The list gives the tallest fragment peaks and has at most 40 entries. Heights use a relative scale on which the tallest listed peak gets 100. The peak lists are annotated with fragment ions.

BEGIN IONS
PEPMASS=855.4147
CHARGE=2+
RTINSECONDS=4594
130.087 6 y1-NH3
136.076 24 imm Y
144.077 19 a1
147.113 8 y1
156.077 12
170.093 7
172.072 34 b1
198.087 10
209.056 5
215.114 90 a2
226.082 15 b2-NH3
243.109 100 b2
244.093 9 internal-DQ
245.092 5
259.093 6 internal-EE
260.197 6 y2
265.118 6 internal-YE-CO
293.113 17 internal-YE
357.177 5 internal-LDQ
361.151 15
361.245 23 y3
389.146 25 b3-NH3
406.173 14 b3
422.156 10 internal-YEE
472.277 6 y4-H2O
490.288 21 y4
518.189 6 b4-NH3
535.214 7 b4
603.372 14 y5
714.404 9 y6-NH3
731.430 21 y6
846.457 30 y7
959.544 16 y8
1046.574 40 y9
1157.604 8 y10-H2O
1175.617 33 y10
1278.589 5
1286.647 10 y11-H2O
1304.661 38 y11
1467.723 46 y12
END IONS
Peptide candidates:
1. [Carbamidomethyl]-NAYEESLDQLETLK (prob. 75%)
2. none of these (prob. 25%)

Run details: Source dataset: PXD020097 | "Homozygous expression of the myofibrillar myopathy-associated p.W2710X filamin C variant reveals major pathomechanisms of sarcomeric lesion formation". Sample organism: Mus musculus. Recorded for this sample: material: soleus muscle fiber sarcoplasm, laser-microdissected; extract: tryptic digest. Proteins were cut into peptides with trypsin. These spectra were measured on Q Exactive.